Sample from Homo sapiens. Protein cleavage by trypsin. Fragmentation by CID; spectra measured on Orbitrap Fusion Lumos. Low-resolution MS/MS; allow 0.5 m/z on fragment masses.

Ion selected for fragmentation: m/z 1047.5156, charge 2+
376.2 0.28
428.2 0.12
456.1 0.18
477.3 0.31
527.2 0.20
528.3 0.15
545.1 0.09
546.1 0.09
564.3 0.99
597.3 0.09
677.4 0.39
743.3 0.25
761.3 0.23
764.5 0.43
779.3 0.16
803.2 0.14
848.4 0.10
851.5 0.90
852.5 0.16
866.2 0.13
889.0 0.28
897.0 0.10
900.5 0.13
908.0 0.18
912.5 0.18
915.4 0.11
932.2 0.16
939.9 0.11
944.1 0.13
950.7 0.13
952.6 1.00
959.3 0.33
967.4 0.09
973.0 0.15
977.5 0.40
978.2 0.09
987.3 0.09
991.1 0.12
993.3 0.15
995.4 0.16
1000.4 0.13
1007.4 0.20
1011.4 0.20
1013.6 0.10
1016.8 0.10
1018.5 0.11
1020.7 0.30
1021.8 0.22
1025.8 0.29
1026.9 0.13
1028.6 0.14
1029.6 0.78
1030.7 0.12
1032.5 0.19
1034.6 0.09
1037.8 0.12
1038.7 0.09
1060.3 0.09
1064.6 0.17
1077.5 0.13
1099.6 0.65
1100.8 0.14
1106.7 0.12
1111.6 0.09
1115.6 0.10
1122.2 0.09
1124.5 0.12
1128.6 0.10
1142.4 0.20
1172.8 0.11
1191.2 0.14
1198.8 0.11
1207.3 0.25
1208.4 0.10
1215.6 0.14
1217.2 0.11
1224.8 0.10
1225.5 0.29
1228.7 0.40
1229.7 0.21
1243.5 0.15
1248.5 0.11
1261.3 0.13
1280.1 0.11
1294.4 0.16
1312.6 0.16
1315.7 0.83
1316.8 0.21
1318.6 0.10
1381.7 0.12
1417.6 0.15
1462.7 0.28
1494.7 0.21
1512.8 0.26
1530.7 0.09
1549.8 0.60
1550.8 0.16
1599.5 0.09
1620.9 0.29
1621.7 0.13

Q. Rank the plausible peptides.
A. ETGWASFSEFTSSLSTK(tmt) [99%]

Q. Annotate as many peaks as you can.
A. 376.2: y1 | 456.1: b4-H2O | 477.3: y2 | 527.2: b5-H2O | 545.1: b5 | 564.3: y3 | 677.4: y4 | 761.3: b7-H2O | 764.5: y5 | 779.3: b7 | 848.4: b8-H2O | 851.5: y6 | 852.5: y6 13C | 952.6: y7 | 977.5: b9-H2O | 995.4: b9 | 1099.6: y8 | 1100.8: y8 13C | 1124.5: b10-H2O | 1142.4: b10 | 1225.5: b11-H2O | 1228.7: y9 | 1229.7: y9 13C | 1243.5: b11 | 1312.6: b12-H2O | 1315.7: y10 | 1316.8: y10 13C | 1417.6: b13 | 1462.7: y11 | 1512.8: b14-H2O | 1530.7: b14 | 1549.8: y12 | 1550.8: y12 13C | 1620.9: y13 | 1621.7: y13 13C